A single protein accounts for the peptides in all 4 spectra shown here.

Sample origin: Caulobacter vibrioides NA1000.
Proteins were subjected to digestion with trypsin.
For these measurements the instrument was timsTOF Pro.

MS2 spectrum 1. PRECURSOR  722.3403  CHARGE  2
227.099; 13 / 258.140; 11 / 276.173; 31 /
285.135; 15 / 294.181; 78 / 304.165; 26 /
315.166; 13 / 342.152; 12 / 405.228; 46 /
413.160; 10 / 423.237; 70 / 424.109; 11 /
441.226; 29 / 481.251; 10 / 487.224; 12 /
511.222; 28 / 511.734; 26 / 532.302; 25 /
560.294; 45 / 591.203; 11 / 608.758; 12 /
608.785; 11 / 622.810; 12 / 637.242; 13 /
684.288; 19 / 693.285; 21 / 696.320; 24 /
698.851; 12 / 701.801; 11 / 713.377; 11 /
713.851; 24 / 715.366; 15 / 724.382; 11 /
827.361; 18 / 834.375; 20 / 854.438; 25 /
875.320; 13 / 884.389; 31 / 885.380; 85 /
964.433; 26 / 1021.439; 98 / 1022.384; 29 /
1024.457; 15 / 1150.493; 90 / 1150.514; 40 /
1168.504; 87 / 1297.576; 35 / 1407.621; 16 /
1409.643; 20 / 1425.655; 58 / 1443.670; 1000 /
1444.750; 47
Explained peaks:
precursor: 1443.670
y9: 1021.439
b10: 1150.493
y10: 1168.504
y2: 294.181
b3: 423.237
b3-H2O: 405.228
b4: 560.294
b11: 1297.576
b2: 276.173
y8: 884.389
y9 2+: 511.222
b8: 964.433
a4: 532.302
y6: 696.320
y7: 827.361
int. HGMS: 413.160
Candidate sequences: {"FKFHGMSEADFK": "99%"}

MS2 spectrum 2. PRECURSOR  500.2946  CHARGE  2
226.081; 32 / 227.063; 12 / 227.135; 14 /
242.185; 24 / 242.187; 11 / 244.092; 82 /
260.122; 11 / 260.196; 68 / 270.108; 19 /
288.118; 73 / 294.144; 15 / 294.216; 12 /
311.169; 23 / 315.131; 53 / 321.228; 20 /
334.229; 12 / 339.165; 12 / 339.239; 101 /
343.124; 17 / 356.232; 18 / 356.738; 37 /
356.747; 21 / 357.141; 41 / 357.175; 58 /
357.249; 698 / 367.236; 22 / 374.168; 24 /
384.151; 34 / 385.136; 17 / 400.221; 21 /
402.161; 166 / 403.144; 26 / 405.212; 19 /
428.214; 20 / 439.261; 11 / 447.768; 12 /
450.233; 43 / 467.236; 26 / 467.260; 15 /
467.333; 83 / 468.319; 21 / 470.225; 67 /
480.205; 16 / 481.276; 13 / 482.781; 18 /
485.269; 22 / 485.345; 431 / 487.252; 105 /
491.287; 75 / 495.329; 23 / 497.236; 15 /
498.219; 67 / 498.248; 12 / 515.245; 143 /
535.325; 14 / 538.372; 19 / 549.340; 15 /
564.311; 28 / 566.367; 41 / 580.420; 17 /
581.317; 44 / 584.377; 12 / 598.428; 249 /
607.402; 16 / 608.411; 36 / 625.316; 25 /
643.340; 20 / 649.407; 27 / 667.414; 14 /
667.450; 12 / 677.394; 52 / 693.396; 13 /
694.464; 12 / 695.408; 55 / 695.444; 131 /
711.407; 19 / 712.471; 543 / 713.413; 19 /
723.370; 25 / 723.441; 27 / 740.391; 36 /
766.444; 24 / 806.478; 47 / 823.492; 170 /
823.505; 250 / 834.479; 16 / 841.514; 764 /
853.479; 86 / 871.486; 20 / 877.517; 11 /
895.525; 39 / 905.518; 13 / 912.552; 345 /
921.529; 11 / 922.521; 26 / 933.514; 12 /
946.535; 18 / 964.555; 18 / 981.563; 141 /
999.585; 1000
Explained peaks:
precursor: 999.585
y7: 841.514
y3: 357.249
y6: 712.471
y4: 485.345
y8: 912.552
y7-H2O: 823.505
y5: 598.428
b4: 402.161
b5: 515.245
y6-NH3: 695.444
a5: 487.252
y3-H2O: 339.239
b8: 853.479
y4-H2O: 467.333
int. EN: 244.092
precursor-H2O 2+: 491.287
b3: 288.118
y2: 260.196
b5-NH3: 498.219
int. ENI: 357.175
int. AEN: 315.131
y8-NH3: 895.525
y6 2+: 356.738
b7: 740.391
b4-H2O: 384.151
int. EN-H2O: 226.081
b7-NH3: 723.370
y2-H2O: 242.185
a4: 374.168
int. ENIK: 485.269
y4-NH3: 468.319
b6: 643.340
int. AENI: 428.214
b3-H2O: 270.108
b4-NH3: 385.136
b5-H2O: 497.236
int. ENI-H2O: 339.165
y8-H2O 2+: 447.768
a3: 260.122
Candidate sequences: {"SAENIKPLK": "99%"}

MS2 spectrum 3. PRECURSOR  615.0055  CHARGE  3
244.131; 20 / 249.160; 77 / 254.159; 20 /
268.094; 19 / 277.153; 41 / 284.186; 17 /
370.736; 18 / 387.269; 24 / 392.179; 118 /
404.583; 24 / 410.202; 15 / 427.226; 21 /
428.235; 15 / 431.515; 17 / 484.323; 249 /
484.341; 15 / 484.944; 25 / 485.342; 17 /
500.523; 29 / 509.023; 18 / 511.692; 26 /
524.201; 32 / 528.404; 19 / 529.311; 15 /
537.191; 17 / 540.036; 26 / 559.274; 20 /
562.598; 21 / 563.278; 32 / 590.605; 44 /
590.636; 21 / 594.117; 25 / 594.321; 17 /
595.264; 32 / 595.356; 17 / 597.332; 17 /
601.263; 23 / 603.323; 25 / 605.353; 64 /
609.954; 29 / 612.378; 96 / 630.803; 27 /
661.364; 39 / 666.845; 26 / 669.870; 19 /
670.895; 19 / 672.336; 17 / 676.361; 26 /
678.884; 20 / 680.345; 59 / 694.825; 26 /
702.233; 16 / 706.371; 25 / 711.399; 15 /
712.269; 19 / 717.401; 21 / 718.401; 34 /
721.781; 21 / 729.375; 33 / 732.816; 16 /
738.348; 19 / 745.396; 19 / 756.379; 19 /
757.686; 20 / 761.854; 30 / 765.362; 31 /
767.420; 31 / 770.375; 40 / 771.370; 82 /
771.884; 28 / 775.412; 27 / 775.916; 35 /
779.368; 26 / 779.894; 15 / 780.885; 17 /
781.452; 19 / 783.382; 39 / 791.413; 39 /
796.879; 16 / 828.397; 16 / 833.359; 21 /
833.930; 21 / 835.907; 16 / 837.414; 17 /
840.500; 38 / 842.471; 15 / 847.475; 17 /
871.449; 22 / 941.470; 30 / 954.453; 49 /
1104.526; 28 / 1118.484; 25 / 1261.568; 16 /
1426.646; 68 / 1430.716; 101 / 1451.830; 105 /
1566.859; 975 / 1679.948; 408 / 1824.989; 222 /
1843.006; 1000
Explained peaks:
precursor: 1843.006
y13: 1566.859
y14: 1679.948
y4: 484.323
b3: 392.179
y12: 1451.830
y5: 612.378
a2: 249.160
y10 2+: 605.353
b11 2+: 680.345
b2: 277.153
y11-NH3 2+: 661.364
y13-NH3 2+ isotope: 775.916
y13-NH3 2+: 775.412
y3: 387.269
y12-H2O 2+: 717.401
int. RP: 254.159
y11 2+: 669.870
y6 2+: 370.736
y5-NH3: 595.356
Candidate sequences: {"YLDLERPSEKQPVLR": "99%"}

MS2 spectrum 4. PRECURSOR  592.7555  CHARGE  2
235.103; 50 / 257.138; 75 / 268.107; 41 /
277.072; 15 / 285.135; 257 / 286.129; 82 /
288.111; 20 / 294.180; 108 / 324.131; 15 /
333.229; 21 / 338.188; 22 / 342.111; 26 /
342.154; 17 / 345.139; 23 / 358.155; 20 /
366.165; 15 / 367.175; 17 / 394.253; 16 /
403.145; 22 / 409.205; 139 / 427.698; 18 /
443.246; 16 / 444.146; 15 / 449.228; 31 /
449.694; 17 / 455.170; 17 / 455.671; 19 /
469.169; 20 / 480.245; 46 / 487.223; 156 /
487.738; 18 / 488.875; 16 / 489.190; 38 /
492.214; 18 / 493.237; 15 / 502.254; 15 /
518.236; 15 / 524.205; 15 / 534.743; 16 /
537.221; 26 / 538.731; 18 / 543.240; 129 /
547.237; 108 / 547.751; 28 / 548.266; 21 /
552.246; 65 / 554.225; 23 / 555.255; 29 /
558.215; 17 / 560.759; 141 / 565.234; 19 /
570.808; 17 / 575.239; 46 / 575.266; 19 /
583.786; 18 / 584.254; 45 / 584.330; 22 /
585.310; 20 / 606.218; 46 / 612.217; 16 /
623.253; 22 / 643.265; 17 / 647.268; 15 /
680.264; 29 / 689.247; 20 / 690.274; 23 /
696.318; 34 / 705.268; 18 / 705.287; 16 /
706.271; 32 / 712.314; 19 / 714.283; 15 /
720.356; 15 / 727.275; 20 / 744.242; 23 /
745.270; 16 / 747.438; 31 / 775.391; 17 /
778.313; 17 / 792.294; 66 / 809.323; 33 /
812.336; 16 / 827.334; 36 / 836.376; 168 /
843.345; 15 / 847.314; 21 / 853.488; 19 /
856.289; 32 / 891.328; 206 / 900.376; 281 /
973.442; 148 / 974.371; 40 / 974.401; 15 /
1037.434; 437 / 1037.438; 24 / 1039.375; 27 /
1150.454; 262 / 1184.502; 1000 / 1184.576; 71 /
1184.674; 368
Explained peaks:
precursor: 1184.502
y9: 1037.434
y8: 900.376
b2: 285.135
b8: 891.328
y8-CH4SO: 836.376
y9-CH4SO: 973.442
precursor-CH4SO 2+: 560.759
y3: 409.205
y2: 294.180
a2: 257.138
y4: 480.245
b4: 489.190
b8-CH4SO: 827.334
y6: 696.318
int. SEAD: 403.145
b6: 705.268
b5-H2O: 558.215
b3: 342.154
y7: 843.345
b9-CH4SO: 974.401
Candidate sequences: {"FHGM[Oxidation]SEADFK": "99%"}

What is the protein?
Ubiquinol oxidase subunit 2 (qoxA, A0A0H3C994).

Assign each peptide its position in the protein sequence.
SAENIKPLK (132-140), FKFHGMSEADFK (232-243), FHGMSEADFK (234-243), YLDLERPSEKQPVLR (261-275).

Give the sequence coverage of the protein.
The protein has 353 residues and they cover 36 of them (10%).